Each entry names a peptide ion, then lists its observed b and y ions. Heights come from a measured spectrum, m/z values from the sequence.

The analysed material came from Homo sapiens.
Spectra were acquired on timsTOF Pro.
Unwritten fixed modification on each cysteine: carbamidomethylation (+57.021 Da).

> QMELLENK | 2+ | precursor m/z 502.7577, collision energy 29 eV
    261.156 [700] y2
    390.198 [756] y3
    503.282 [742] y4
    616.366 [999] y5
    744.360 [284] b6
    745.409 [638] y6
    858.403 [513] b7
    876.450 [513] y7

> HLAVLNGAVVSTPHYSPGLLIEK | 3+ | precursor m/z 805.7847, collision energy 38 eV
    251.150 [469] b2
    276.155 [754] y2
    322.187 [508] b3
    353.206 [383] b7++
    388.724 [685] b8++
    389.239 [392] y3
    421.256 [375] b4
    438.259 [435] b9++
    487.793 [525] b10++
    502.324 [418] y4
    531.309 [487] b11++
    534.340 [844] b5
    578.822 [581] y10++
    615.408 [181] y5
    627.348 [542] y11++
    648.383 [271] b6
    677.872 [616] y12++
    698.888 [999] b14++
    705.404 [663] b7
    721.388 [344] y13++
    769.482 [448] y7
    776.441 [943] b8
    780.420 [715] b15++
    820.456 [581] y15++
    823.936 [723] b16++
    856.514 [935] y8
    875.510 [827] b9
    884.486 [409] y17++
    900.973 [379] b18++
    941.507 [331] y18++
    957.515 [525] b19++
    974.578 [202] b10
    998.049 [474] y19++
    1014.057 [271] b20++
    1019.577 [538] y9
    1047.583 [689] y20++
    1061.610 [375] b11
    1070.599 [392] b21++
    1083.102 [370] y21++
    1135.121 [340] b22++
    1139.644 [233] y22++
    1156.636 [258] y10
    1162.658 [357] b12
    1253.689 [547] y11
    1354.737 [276] y12
    1441.769 [409] y13
    1540.837 [56] y14
    1639.905 [349] y15

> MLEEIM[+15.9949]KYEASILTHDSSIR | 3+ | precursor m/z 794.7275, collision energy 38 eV
    245.132 [382] b2
    357.680 [321] y6++
    374.174 [224] b3
    408.204 [642] y7++
    462.267 [541] y4
    464.746 [999] y8++
    503.217 [188] b4
    521.288 [728] y9++
    577.294 [328] y5
    600.323 [162] y11++
    616.301 [299] b5
    714.353 [274] y6
    727.849 [299] b12++
    763.336 [76] b6
    810.423 [267] y14++
    815.401 [188] y7
    883.941 [303] y15++
    891.431 [227] b7
    903.444 [69] b15++
    928.485 [285] y8
    960.958 [252] b16++
    1005.004 [289] y17++
    1041.569 [433] y9
    1054.495 [206] b8
    1069.525 [310] y18++
    1104.532 [162] b19++
    1126.067 [310] y19++
    1183.537 [195] b9
    1199.638 [32] y11
    1254.574 [108] b10
    1341.606 [101] b11

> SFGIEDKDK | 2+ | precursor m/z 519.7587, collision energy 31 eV
    235.108 [704] b2
    262.140 [885] y2
    292.129 [771] b3
    390.235 [657] y3
    505.262 [416] y4
    634.304 [711] y5
    747.388 [181] y6
    777.378 [60] b7
    804.410 [999] y7
    892.405 [630] b8
    951.478 [181] y8

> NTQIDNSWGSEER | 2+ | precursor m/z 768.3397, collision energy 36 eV
    216.098 [237] b2
    304.162 [214] y2
    344.156 [134] b3
    433.204 [151] y3
    457.241 [233] b4
    520.236 [16] y4
    572.267 [78] b5
    577.258 [999] y5
    686.310 [103] b6
    763.337 [353] y6
    773.342 [160] b7
    850.369 [743] y7
    959.422 [85] b8
    964.412 [449] y8
    1079.439 [395] y9
    1192.523 [555] y10
    1320.582 [230] y11

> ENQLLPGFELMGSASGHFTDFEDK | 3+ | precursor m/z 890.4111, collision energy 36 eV
    262.140 [256] y2
    372.151 [439] b3
    451.201 [297] y7++
    485.235 [335] b4
    538.251 [190] y4
    598.320 [252] b5
    699.302 [256] y13++
    752.394 [180] b7
    764.822 [221] y14++
    899.462 [366] b8
    901.394 [325] y7
    959.420 [239] y17++
    987.931 [245] y18++
    1028.505 [328] b9
    1036.457 [999] y19++
    1038.453 [263] y8
    1092.999 [394] y20++
    1149.541 [294] y21++
    1182.506 [256] y10
    1253.543 [325] y11
    1340.575 [180] y12

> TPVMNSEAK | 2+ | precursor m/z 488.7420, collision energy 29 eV
    218.150 [921] y2
    347.193 [107] y3
    434.225 [999] y4
    548.267 [766] y5
    630.292 [979] b6
    679.308 [941] y6
    778.376 [815] y7
    875.429 [892] y8

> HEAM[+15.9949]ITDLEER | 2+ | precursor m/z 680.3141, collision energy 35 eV
    267.109 [999] b2
    304.162 [283] y2
    433.204 [835] y3
    485.181 [355] b4
    546.288 [394] y4
    598.265 [545] b5
    661.315 [677] y5
    699.313 [191] b6
    762.363 [828] y6
    814.340 [210] b7
    875.447 [532] y7
    1022.482 [421] y8
    1093.519 [723] y9
    1185.509 [519] b10
    1222.562 [388] y10

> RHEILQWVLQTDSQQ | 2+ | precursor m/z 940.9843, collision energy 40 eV
    362.167 [649] y3
    423.210 [431] b3
    536.294 [339] b4
    578.242 [609] y5
    649.378 [787] b5
    706.300 [557] y6
    777.437 [999] b6
    819.384 [517] y7
    918.453 [356] y8
    963.516 [310] b7
    1062.584 [166] b8
    1104.532 [258] y9
    1175.668 [402] b9
    1303.727 [522] b10
    1345.675 [258] y11
    1404.775 [402] b11
    1519.802 [316] b12
    1606.834 [218] b13

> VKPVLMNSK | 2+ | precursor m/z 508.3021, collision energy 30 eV
    234.145 [555] y2
    348.188 [955] y3
    479.228 [429] y4
    537.376 [873] b5
    592.312 [999] y5
    691.381 [629] y6
    788.433 [821] y7

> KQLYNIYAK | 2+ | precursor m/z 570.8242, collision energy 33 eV
    494.297 [803] y4
    533.308 [793] b4
    647.351 [666] b5
    760.435 [637] b6
    884.488 [901] y7
    923.499 [519] b7
    1012.546 [999] y8

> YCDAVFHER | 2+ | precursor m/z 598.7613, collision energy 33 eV
    439.128 [846] b3
    441.220 [877] y3
    510.165 [999] b4
    588.289 [739] y4
    687.357 [343] y5
    758.394 [572] y6
    873.421 [397] y7
    1033.452 [534] y8

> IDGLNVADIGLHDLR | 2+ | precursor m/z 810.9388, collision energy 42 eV
    229.118 [194] b2
    286.140 [223] b3
    288.203 [289] y2
    399.224 [278] b4
    403.230 [157] y3
    513.267 [209] b5
    540.289 [176] y4
    612.335 [150] b6
    653.373 [157] y5
    683.372 [213] b7
    710.394 [999] y6
    798.399 [93] b8
    823.478 [287] y7
    911.483 [159] b9
    938.505 [294] y8
    968.505 [194] b10
    1009.543 [615] y9
    1108.611 [342] y10
    1218.648 [73] b12
    1222.654 [225] y11
    1333.675 [164] b13
    1335.738 [81] y12
    1392.759 [95] y13
    1507.786 [71] y14